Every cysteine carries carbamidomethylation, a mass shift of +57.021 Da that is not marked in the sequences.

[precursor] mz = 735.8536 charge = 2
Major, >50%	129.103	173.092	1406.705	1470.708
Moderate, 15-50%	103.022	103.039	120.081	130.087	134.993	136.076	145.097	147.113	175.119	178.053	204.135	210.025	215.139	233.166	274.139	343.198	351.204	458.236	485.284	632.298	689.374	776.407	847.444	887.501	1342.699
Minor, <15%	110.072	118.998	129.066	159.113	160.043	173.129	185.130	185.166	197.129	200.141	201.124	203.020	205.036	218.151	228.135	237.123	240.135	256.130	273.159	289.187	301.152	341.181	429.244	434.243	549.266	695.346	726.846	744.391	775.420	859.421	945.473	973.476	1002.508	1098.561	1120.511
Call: RVSDSSPPFM(+15.99)FGK
How sure: confident
Could also be: n/a
Mods: oxidation on M10 | Molecular formula: C65H99N17O20S | Monoisotopic mass: 1469.6973 Da | Mass error: -3.2 ppm | Backbone bonds with an ion: 6 of 12 | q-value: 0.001 | Protein match: Fatty aldehyde dehydrogenase HFD1 (HFD1, Q04458) | Position in protein: 109-121 | Precursor neutral mass: 1469.693 Da | Residues the ladder does not order: R1-D4, P7-F9
Fragment ions:
ion	m/z
y1	147.113
y2	204.135
y3	351.204
b4	458.236
b6	632.298
b9	973.476
b10	1120.511
y1-H2O	129.103
y1-NH3	130.087
y4-CH4SO	434.243
y7-CH4SO	775.420
precursor-H2O^2+	726.846
precursor	1470.708
F immonium	120.081

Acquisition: Species listed for the study: Chlamydomonas reinhardtii and Saccharomyces cerevisiae. Sample details: material: cell lysate; medium: full medium with 2% glucose; extract: GFP-Trap co-immunoprecipitation, on-bead tryptic digest. The enzyme used for digestion was trypsin. Which instrument? Q Exactive HF. The software merged each recognised isotope cluster into one peak at charge 1.